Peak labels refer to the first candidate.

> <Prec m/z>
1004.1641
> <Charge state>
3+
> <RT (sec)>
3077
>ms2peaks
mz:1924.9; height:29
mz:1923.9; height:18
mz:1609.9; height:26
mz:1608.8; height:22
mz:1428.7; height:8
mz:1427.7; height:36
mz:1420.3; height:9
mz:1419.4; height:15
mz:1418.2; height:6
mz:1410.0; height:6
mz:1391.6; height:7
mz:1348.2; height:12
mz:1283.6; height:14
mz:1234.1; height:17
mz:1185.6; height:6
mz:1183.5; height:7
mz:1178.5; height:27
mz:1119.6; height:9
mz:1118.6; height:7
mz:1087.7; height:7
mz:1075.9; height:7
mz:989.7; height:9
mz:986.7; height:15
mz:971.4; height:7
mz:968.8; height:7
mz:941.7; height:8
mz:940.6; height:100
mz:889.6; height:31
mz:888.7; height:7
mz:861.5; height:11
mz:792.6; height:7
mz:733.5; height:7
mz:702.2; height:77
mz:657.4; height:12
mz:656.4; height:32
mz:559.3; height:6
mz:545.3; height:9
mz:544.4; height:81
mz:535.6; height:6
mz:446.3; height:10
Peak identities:
y_5+ 559.3
y_6+ +P 656.4
y_10+ 1087.7
y_10++ 544.4
y_13++ +SLD 702.2
y_21++ 1075.9
y_23++ +SQ 1183.5
y_25++ +VT 1283.6
b_2+ +[+229.1629]-SE 446.3
b_5+ +VTS 733.5
b_6+ +Q 861.5
b_9+ +SGL 1118.6
b_14+ 1608.8
b_17+ +SLD 1923.9
b_21++ 1178.5
y_11-NH3+ 1185.6
y_6+ iso1 657.4
b_14+ iso1 1609.9
Peptide matches:
1. [+229.1629]-SEVTSQSGLSNSSDSLDSSTRPPSVTR [90%]
Chemical formula: C118[13C]4H205N36[15N]O51
Precursor error: +0.5 ppm
Bonds covered: 9 of 26
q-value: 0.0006
Protein's organism: Homo sapiens
Measured neutral mass: 3009.470 Da

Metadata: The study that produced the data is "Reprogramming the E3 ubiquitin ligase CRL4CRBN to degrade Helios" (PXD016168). Species: Homo sapiens. Conditions of this sample: run type: fraction series; strain: Jurkat; material: cells; health: T-cell acute lymphoblastic leukemia cell line; time: 4 hours; tmt channels: vehicle (DMSO) x3, ALV1 1 µM, ALV2 1 µM; fraction: 13. The protease here was trypsin. Spectra were acquired by CID fragmentation; the instrument was Orbitrap Fusion Lumos. Expect fragment mass errors of up to 0.5 m/z.